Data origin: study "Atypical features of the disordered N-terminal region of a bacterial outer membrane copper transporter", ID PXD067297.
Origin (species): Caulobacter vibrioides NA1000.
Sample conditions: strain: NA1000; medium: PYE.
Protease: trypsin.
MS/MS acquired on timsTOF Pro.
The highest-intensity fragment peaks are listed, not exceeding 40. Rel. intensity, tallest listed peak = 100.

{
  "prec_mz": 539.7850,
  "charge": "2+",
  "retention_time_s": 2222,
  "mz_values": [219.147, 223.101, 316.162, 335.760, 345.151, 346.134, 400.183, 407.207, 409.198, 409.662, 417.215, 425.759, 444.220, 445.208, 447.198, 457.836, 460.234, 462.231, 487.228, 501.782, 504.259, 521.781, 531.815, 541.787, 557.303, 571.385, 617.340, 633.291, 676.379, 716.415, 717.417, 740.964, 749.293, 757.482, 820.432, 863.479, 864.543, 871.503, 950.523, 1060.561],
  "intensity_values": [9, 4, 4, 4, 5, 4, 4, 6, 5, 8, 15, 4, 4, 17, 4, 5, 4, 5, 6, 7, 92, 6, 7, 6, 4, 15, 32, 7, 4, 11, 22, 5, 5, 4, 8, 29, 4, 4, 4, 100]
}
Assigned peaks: b3-H2O 345.151 | b3-NH3 346.134 | y3 407.207 | b4-H2O 444.220 | b4-NH3 445.208 | b4 462.231 | y4-NH3 487.228 | y4 504.259 | b5-H2O 557.303 | y5 617.340 | y6 716.415 | y7 863.479 | y8 950.523
Interpretation: QSFVIPTMR 99%
Modified residues: none
Calculated monoisotopic mass: 1077.5641 Da
Precursor error: -8.0 ppm
Bond coverage: 6 of 8
Species: Caulobacter vibrioides
Observed mass: 1077.555 Da
Specificity: one end was not made by the enzyme
Order taken from the database: T7-R9